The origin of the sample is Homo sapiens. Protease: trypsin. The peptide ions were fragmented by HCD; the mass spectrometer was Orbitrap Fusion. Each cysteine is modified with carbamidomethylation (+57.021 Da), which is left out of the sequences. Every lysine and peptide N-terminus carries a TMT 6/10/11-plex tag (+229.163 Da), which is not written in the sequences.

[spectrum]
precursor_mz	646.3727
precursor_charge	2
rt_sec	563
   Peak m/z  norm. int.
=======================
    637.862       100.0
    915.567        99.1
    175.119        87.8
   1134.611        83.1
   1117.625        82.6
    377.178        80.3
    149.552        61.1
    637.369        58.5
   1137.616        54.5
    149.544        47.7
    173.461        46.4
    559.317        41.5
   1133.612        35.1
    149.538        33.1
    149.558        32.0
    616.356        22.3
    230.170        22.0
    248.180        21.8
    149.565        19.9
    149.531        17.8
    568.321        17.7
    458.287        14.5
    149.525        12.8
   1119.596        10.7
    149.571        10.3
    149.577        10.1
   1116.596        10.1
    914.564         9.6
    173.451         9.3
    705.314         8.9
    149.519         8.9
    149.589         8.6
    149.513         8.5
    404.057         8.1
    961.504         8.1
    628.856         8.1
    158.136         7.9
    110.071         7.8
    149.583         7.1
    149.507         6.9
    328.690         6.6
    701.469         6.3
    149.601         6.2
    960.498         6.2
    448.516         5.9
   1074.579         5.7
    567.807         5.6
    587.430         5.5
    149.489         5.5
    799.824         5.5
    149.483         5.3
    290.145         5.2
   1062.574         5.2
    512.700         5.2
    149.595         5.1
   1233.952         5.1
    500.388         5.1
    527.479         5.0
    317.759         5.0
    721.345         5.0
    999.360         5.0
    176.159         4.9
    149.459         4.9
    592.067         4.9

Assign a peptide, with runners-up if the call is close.
1. KNVDSDR - highly likely, 85%
2. another sequence or form - less likely, 15%

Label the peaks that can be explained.
prec-NH3++ = 637.862 | b(4) = 915.567 | y(1) = 175.119 | b(6) = 1117.625 | y(3) = 377.178 | prec-H2O++ = 637.369 | b(6)++ = 559.317 | intact tag = 230.170 | b(4)++ = 458.287 | y(6) = 705.314 | b(2) = 701.469 | b(1) = 587.430 | y(2) = 290.145

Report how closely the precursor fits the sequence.
The deviation from the calculated m/z of 646.3722 is +0.8 ppm.

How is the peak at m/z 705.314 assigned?
m/z 705.314 corresponds to y(6), i.e. the last 6 residues (NVDSDR), charge 1+.